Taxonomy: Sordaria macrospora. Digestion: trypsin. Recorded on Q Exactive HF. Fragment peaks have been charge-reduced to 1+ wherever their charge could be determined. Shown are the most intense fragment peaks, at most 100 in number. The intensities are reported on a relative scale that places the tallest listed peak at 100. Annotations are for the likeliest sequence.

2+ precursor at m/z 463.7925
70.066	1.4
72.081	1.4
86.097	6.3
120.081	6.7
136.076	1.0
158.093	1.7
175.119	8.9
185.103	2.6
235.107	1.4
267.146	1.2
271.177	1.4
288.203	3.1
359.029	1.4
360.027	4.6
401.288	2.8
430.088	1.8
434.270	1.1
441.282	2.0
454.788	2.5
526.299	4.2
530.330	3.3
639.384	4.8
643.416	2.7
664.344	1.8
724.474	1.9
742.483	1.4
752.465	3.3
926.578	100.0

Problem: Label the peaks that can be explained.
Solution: 175.12 y_1, 288.20 y_2, 401.29 y_3, 530.33 y_4, 643.42 y_5, 742.48 y_6, 185.10 b_1, 526.30 b_4, 639.38 b_5, 752.47 b_6, 158.09 y_1-NH3, 271.18 y_2-NH3, 724.47 y_6-H2O, 267.15 b_2-NH3, 454.79 parent-H2O²⁺, 926.58 parent, 72.08 imm(V), 86.10 imm(L/I)

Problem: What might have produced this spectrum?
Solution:
#1 [Formyl]-RVIELLR 85%

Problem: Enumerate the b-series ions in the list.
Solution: b1, b4, b5 and b6.

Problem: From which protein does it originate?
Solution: 60S ribosomal protein L36 (SMACR_04580, A0A8S9A4U4), residues 58 to 64.

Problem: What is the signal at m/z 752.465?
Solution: m/z 752.465 represents b_6, namely the first 6 residues (RVIELL), charge 1+.